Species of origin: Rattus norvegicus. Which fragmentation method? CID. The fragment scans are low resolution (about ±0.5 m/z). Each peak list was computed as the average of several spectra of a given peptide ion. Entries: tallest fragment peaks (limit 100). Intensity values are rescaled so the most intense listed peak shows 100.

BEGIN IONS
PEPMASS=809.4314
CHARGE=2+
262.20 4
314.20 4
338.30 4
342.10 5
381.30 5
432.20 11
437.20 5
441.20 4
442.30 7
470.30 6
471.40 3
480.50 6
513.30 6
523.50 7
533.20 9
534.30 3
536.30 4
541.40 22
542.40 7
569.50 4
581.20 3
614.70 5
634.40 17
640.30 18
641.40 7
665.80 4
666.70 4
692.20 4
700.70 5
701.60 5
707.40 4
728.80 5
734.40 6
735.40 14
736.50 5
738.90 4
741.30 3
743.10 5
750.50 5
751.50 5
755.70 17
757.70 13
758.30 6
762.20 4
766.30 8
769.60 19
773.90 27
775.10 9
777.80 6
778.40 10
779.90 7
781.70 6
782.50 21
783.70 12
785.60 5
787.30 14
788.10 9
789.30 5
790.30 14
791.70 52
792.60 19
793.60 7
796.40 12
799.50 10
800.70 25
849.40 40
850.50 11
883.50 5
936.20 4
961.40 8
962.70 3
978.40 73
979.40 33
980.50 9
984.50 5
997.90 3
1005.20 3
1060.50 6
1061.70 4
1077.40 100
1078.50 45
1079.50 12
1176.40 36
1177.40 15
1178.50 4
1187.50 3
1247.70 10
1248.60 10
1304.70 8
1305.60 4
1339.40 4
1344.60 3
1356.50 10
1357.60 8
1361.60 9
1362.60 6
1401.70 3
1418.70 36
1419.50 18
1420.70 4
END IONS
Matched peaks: 262.20 = y(2)+, 432.20 = y(4)+, 533.20 = y(5)+, 634.40 = y(6)+, 735.40 = y(7)+, 849.40 = y(8)+, 978.40 = y(9)+, 1077.40 = y(10)+, 1176.40 = y(11)+, 1247.70 = y(12)+, 1304.70 = y(13)+, 1361.60 = y(14)+, 1418.70 = y(15)+, 773.90 = y(16)++, 314.20 = b(4)+, 442.30 = b(6)+, 541.40 = b(7)+, 640.30 = b(8)+, 769.60 = b(9)+, 883.50 = b(10)+, 984.50 = b(11)+, 1356.50 = b(15)+, 961.40 = y(9)-NH3+, 1060.50 = y(10)-NH3+, 1344.60 = y(14)-NH3+, 1401.70 = y(15)-NH3+, 751.50 = b(9)-H2O+, 513.30 = a(7)+, 800.70 = parent-H2O++, 534.30 = y(5)+ 13C, 542.40 = b(7)+ 13C, 641.40 = b(8)+ 13C, 736.50 = y(7)+ 13C, 850.50 = y(8)+ 13C, 979.40 = y(9)+ 13C, 1061.70 = y(10)-NH3+ 13C, 1078.50 = y(10)+ 13C, 1177.40 = y(11)+ 13C, 1305.60 = y(13)+ 13C, 1357.60 = b(15)+ 13C, 1362.60 = y(14)+ 13C, 1419.50 = y(15)+ 13C
Peptide candidates:
#1 AKGGGAVVENTTTGLSR [99%]
PTMs: none; Formula: C66H116N22O25; Calculated mass: 1616.8482 Da; Share of listed intensity explained: 62%; Backbone bonds with an ion: 14 of 16; Order not shown by the fragments: G14-L15, S16-R17